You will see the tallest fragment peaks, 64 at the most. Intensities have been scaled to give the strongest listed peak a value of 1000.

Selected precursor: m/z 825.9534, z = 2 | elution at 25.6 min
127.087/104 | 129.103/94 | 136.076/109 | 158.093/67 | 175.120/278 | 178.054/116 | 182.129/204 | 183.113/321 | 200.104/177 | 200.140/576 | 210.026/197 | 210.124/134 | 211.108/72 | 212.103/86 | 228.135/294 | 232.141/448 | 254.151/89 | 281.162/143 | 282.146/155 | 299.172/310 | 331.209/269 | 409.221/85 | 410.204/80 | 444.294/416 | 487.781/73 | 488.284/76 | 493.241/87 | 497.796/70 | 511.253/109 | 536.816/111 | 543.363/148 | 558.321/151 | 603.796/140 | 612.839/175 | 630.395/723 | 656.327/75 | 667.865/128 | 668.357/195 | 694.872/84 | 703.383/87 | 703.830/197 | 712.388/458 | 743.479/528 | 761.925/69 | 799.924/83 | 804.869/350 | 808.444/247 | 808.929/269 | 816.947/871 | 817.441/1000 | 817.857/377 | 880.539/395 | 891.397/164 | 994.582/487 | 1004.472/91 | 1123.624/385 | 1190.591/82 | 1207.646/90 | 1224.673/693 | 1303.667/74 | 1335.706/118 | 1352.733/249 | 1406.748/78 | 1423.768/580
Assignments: 175.12 is y1 +R, 232.14 is y2 +G, 331.21 is y3 +V, 444.29 is y4 +L, 543.36 is y5 +V, 630.40 is y6 +S, 743.48 is y7 +L, 880.54 is y8 +H, 994.58 is y9 +N, 497.80 is y9²⁺, 1123.62 is y10 +E, 1224.67 is y11 +T, 612.84 is y11²⁺, 1352.73 is y12 +Q, 1423.77 is y13 +A, 712.39 is y13²⁺, 761.93 is y14²⁺ +V, 228.14 is b2 +QV, 299.17 is b3 +A, 511.25 is b9²⁺, 158.09 is y1-NH3, 1207.65 is y11-NH3, 1335.71 is y12-NH3, 667.87 is y12-H2O²⁺, 668.36 is y12-NH3²⁺, 1406.75 is y13-NH3, 703.38 is y13-H2O²⁺, 210.12 is b2-H2O, 211.11 is b2-NH3, 281.16 is b3-H2O, 282.15 is b3-NH3, 409.22 is b4-H2O, 410.20 is b4-NH3, 891.40 is b8-NH3, 1190.59 is b11-NH3, 1303.67 is b12-NH3, 200.14 is a2, 816.95 is prec-H2O²⁺, 817.44 is prec-NH3²⁺, 200.10 is int(AQ)
Top candidate: QVAQTENHLSVLVGR [very strong, 99%]
Modifications: none
Calculated monoisotopic mass: 1649.8849 Da
Explained intensity: 75%
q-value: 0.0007
Protein: Outer membrane protein OprM (oprM, A0A0S4KS28)
Position in protein: 233-247
Stretches of unproven order: none

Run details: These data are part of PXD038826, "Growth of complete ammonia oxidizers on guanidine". The material is from Candidatus Nitrospira inopinata. The protease used was trypsin. Recorded with HCD fragmentation (instrument: Q Exactive HF).